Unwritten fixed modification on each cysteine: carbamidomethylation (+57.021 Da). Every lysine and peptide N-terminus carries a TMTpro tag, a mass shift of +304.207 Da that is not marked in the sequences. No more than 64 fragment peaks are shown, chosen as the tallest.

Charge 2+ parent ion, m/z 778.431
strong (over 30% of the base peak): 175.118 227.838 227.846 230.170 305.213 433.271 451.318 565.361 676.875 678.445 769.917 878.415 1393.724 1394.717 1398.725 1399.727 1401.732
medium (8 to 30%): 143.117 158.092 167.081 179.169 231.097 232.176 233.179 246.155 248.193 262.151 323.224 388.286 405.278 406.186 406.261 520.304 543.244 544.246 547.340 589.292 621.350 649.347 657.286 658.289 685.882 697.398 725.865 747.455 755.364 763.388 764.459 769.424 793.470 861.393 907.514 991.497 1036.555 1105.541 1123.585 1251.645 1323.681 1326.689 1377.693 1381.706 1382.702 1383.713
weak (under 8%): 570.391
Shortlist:
1. QSENDLNK (99%)
Mods: only the fixed ones
Molecular formula: C53[13C]14H112N14[15N]4O23
Theoretical neutral mass: 1554.8499 Da
Share of listed intensity explained: 39%
Bond coverage: 7 of 7
Residues whose order the peaks leave open: none
Fragment annotation:
whole tag	305.213
a1	405.278
b1	433.271
y1	451.318
b2	520.304
y2	565.361
a3	621.350
b3	649.347
y3	678.445
b4	763.388
parent-H2O^2+	769.424
parent-NH3^2+	769.917
y4	793.470
b5-NH3	861.393
b5	878.415
y5	907.514
b6	991.497
y6	1036.555
b7	1105.541
y7	1123.585

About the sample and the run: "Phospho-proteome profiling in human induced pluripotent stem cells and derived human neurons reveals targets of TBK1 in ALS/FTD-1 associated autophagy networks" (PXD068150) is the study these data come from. Derived from Homo sapiens. Sample details: method: TMTpro 18-plex, Orbitrap HCD MS2. Protease: trypsin. Note that fragmentation was by HCD.